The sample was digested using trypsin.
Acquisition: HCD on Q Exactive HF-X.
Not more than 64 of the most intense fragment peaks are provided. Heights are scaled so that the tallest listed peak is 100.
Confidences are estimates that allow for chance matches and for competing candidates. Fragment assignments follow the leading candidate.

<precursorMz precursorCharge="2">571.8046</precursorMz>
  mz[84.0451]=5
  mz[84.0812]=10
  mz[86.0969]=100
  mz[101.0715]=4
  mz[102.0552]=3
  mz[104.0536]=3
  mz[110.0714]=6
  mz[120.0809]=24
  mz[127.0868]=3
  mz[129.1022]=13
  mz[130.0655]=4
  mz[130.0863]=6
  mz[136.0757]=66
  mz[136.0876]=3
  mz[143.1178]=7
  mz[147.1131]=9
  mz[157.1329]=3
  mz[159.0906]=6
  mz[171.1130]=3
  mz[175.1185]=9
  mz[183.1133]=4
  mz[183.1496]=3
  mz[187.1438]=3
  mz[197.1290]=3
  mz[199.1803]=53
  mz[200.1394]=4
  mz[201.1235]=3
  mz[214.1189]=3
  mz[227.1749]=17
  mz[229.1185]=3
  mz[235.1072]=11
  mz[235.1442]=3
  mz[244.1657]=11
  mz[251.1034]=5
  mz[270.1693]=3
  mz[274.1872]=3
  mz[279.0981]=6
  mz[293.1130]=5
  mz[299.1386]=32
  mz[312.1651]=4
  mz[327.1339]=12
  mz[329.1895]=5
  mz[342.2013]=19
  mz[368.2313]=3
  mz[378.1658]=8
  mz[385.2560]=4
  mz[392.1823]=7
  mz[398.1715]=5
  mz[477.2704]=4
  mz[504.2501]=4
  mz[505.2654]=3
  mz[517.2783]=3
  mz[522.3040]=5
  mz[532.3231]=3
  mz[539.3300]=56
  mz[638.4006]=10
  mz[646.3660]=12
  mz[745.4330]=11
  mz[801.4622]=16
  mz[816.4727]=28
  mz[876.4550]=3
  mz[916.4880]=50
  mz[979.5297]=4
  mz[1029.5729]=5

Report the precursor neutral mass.
That works out to 1141.595 Da: (m/z − 1.00728) × 2.

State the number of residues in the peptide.
A total of 9 residues.

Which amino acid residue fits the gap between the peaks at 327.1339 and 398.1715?
gap=71.0376; residue=alanine (A); residue mass=71.0371

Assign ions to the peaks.
175.1185 y1, 385.2560 y3, 532.3231 y4, 646.3660 y5, 745.4330 y6, 816.4727 y7, 979.5297 y8, 327.1339 b2, 398.1715 b3, 368.2313 y3-NH3, 299.1386 a2, 143.1178 internal AV-CO, 171.1130 internal AV, 214.1189 internal VN, 235.1072 internal YA, 86.0969 imm(L/I), 120.0809 imm(F), 136.0757 imm(Y)

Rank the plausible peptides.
{"YYAVNFPLR": 0.99}
Probable co-eluting peptide: LLDYVPIGPR (2+, m/z 571.83): 227.1749 b2, 342.2013 b3, 505.2654 b4, 539.3300 y5, 638.4006 y6, 801.4622 y7, 916.4880 y8, 1029.5729 y9